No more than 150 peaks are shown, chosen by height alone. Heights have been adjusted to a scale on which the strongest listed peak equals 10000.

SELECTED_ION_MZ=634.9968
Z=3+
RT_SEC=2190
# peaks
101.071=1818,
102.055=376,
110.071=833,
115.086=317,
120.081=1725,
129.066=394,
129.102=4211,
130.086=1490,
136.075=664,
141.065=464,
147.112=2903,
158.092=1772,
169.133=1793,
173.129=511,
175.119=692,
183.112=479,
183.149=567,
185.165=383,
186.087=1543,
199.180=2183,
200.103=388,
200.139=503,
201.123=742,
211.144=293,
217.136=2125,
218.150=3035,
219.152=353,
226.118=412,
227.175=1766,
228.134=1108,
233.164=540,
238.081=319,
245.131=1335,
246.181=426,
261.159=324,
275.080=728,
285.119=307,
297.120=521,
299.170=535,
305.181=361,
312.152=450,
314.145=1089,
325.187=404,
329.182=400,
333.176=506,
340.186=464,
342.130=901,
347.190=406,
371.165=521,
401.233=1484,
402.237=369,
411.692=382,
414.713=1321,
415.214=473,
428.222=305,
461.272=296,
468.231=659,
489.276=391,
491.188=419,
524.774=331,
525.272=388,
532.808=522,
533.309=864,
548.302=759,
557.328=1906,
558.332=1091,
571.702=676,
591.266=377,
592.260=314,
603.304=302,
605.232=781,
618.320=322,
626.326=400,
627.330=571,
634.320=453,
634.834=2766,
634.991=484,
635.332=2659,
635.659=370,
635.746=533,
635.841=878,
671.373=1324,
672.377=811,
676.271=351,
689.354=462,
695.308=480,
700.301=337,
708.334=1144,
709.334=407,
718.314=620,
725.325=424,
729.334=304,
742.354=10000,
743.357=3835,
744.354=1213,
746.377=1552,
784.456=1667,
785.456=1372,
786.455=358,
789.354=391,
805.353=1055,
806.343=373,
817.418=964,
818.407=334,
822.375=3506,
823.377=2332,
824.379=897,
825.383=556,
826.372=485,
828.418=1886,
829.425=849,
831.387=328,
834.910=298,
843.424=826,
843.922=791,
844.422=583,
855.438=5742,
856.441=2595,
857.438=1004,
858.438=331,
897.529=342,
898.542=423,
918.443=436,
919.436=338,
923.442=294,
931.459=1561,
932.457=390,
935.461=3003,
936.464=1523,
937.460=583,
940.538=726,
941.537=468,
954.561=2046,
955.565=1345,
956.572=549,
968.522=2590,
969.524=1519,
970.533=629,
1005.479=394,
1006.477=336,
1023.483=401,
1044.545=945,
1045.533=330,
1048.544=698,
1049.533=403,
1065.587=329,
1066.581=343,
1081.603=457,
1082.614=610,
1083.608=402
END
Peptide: RIMPEDIIINC[+57.0215]SKDAK
Assignment confidence: secure
Mods: carbamidomethylation on C11 | Formula: C80H139N23O26S2 | Explained intensity: 47% | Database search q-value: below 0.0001 | Protein: DNA topoisomerase 1 (TOP1, P11387) | Protein's organism: Homo sapiens
Peak labels: {"102.055": "imm(E)", "129.102": "y1-H2O", "130.086": "y1-NH3", "147.112": "y1", "200.139": "y2-H2O", "218.150": "y2", "219.152": "y2 iso1", "333.176": "y3", "342.130": "internal PED", "401.233": "b3", "402.237": "b3 iso1", "411.692": "y7++", "428.222": "b7++", "461.272": "y4", "468.231": "y8++", "491.188": "internal C[+57.0215]SKD", "524.774": "y9++", "525.272": "y9++ iso1", "548.302": "y5", "627.330": "b5", "708.334": "y6", "709.334": "y6 iso1", "725.325": "b6-NH3", "742.354": "b6", "743.357": "b6 iso1", "744.354": "b6 iso2", "805.353": "y7-NH3", "822.375": "y7", "823.377": "y7 iso1", "824.379": "y7 iso2", "825.383": "y7 iso3", "834.910": "b14-NH3++", "843.424": "b14++", "843.922": "b14++ iso1", "844.422": "b14++ iso2", "855.438": "b7", "856.441": "b7 iso1", "857.438": "b7 iso2", "858.438": "b7 iso3", "935.461": "y8", "936.464": "y8 iso1", "937.460": "y8 iso2", "968.522": "b8", "969.524": "b8 iso1", "970.533": "b8 iso2", "1048.544": "y9", "1081.603": "b9", "1082.614": "b9 iso1"}

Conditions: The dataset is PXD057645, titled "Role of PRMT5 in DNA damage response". The sample derives from Homo sapiens. The sample: treatment: untreated. Protein cleavage by trypsin. Precursors were fragmented using HCD; instrument: Orbitrap Exploris 240.